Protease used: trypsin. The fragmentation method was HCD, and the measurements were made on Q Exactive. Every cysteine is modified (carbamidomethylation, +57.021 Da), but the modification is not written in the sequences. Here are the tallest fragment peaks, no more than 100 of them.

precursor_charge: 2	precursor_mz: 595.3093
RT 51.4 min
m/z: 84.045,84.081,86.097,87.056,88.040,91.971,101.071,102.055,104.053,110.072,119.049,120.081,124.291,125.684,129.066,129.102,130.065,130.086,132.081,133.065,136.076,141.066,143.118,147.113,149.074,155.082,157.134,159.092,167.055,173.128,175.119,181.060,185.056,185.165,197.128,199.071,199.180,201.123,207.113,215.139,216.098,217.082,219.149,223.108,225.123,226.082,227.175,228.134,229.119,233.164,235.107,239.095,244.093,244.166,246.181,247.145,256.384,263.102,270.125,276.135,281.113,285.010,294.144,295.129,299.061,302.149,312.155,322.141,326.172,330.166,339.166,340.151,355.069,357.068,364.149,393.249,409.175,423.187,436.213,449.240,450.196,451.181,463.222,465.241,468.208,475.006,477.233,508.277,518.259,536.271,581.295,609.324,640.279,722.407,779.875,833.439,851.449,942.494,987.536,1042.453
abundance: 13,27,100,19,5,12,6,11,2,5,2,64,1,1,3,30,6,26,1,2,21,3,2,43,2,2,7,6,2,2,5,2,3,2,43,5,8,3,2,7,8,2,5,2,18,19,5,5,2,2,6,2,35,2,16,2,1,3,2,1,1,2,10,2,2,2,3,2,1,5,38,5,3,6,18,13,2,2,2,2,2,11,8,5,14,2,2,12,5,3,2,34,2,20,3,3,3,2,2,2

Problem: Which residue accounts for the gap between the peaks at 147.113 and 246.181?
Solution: A gap of 99.068 fits valine (V), residue mass 99.068.

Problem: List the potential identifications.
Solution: (-17.03)-QLNELTDFVK (prob. 0.99)

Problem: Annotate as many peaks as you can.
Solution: a1 at 84.045, Imm-K-NH3 at 84.081, Imm-L/I at 86.097, Imm-N at 87.056, Imm-D at 88.040, Imm-Q at 101.071, Imm-E at 102.055, Imm-F at 120.081, y1-H2O at 129.102, y1-NH3 at 130.086, y1 at 147.113, a2 at 197.128, int TD-H2O at 199.071, b2-H2O at 207.113, int LT at 215.139, int NE-CO at 216.098, int TD at 217.082, int FV-CO at 219.149, b2 at 225.123, int NE-H2O at 226.082, int LN at 228.134, int DF-CO at 235.107, int NE at 244.093, y2 at 246.181, int FV at 247.145, int DF at 263.102, int LTD-H2O at 312.155, b3-NH3 at 322.141, int LTD at 330.166, b3 at 339.166, int TDF at 364.149, y3 at 393.249, b4-H2O at 450.196, b4-NH3 at 451.181, int TDFV at 463.222, b4 at 468.208, int LTDF at 477.233, y4 at 508.277, b5 at 581.295, y5 at 609.324, y6 at 722.407, y7-H2O at 833.439, y7 at 851.449

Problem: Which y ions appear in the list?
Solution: y1, y2, y3, y4, y5, y6 and y7.

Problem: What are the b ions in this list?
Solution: b2, b3, b4 and b5.

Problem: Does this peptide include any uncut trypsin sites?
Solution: No site was missed.

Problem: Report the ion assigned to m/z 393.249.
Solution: You are looking at y3 at m/z 393.249, which corresponds to the last 3 residues (FVK), charge 1+.